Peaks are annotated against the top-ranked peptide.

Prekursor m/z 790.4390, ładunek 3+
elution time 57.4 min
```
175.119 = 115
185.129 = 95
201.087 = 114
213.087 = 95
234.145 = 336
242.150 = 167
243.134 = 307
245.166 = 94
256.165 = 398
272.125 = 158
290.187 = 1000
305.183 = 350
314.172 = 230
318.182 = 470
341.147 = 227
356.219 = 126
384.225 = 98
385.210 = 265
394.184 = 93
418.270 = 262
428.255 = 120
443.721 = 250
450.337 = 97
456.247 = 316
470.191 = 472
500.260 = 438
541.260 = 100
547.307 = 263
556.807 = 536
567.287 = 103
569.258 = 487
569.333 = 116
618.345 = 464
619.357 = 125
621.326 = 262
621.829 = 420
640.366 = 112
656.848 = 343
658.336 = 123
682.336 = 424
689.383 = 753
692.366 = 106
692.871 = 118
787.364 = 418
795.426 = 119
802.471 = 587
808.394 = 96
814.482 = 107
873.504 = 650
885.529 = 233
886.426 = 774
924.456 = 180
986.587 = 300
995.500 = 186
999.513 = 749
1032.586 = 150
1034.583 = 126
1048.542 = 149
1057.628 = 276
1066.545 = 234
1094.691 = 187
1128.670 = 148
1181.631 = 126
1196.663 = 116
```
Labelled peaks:
234.145	y2 +SK
305.183	y3 +A
418.270	y4 +I
547.307	y5 +E
618.345	y6 +A
689.383	y7 +A
802.471	y8 +L
873.504	y9 +A
986.587	y10 +L
1057.628	y11 +A
1128.670	y12 +A
318.182	b2 +(cam)-IF
787.364	b6
886.426	b7 +V
999.513	b8 +L
428.255	y9-H2O++
290.187	a2
185.129	internal AL
201.087	internal EA
213.087	internal PD
243.134	internal LE
256.165	internal AAL
272.125	internal EAA
314.172	internal LEA
341.147	internal PDQ
356.219	internal LLE
385.210	internal LEAA
470.191	internal PDQE
569.258	internal PDQEV
Peptide call: (cam)-IFPDQEVLLEAALALAAEIASK, probability 60%
Observed mass: 2368.295 Da

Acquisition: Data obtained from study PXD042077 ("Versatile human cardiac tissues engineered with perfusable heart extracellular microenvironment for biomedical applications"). The sample material stems from Sus scrofa domesticus. Sample conditions: material: decellularized heart extracellular matrix hydrogel. The peptides result from digestion with trypsin. Fragment spectra were generated by HCD and measured on Q Exactive HF.